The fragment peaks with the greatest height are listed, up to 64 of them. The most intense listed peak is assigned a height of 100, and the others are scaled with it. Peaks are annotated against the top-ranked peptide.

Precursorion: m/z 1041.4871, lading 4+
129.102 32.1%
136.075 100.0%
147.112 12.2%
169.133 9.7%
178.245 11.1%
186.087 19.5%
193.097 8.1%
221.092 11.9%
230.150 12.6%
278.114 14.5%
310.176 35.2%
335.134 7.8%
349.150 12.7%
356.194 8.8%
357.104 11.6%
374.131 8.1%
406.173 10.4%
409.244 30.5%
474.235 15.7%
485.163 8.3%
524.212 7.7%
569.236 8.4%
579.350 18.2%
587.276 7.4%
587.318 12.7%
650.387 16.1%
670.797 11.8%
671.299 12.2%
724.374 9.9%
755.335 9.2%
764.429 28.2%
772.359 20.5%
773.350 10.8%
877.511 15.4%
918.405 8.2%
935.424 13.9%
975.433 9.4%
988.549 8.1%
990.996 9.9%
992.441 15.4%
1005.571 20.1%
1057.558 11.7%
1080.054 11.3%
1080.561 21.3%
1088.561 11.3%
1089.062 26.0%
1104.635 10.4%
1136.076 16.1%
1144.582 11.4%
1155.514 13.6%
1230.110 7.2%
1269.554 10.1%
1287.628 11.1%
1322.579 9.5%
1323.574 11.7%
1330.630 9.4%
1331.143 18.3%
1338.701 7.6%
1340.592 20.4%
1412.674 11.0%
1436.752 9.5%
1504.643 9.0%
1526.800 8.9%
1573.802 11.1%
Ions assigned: 129.10: y1-H2O | 136.08: imm Y | 147.11: y1 | 186.09: internal-GQ | 193.10: internal-YG-CO | 221.09: internal-YG | 230.15: b2 | 278.11: internal-YN | 310.18: y2 | 335.13: internal-GYN | 349.15: internal-GQY | 356.19: internal-QLN | 374.13: internal-SNGD | 406.17: internal-GQYG | 409.24: y3 | 474.24: internal-PVYN | 579.35: y5 | 587.28: b6 | 587.32: internal-PVYNI | 650.39: y6 | 670.80: b13++ | 671.30: b13++ iso1 | 724.37: internal-PVYNIH | 755.34: b8-NH3 | 764.43: y7 | 772.36: b8 | 877.51: y8 | 918.41: b9-NH3 | 935.42: b9 | 988.55: y9-NH3 | 992.44: b10 | 1005.57: y9 | 1080.05: y19++ | 1080.56: y19++ iso1 | 1104.64: y10 | 1155.51: b11 | 1230.11: y22++ | 1269.55: b12 | 1322.58: b13-H2O | 1323.57: b13-NH3 | 1330.63: y24++ | 1331.14: y24++ iso1 | 1338.70: y12 | 1340.59: b13
Sequence: TKNDGAGQYGYNAYSNGDQPVYNIHN[Ammonia-loss]SM[Oxidation]VQLNAGIVYK
Match confidence: doubtful
Not ruled out: TKNDGAGQYGYNAYSNGDQPVYN[Ammonia-loss]IHNSM[Oxidation]VQLNAGIVYK (doubtful); TKNDGAGQYGYNAYSNGDQ[Ammonia-loss]PVYNIHNSM[Oxidation]VQLNAGIVYK (doubtful); TKNDGAGQYGYNAYSN[Ammonia-loss]GDQPVYNIHNSM[Oxidation]VQLNAGIVYK (doubtful)
Positional isomers that this scan does not fully resolve.
Neutral mass: 4161.919 Da

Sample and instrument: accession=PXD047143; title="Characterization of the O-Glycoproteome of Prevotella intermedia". Source species: Prevotella intermedia ATCC 25611 = DSM 20706. Conditions of this sample: strain: ATCC 25611. The protease here was trypsin. Note that the instrument was Orbitrap Fusion Lumos.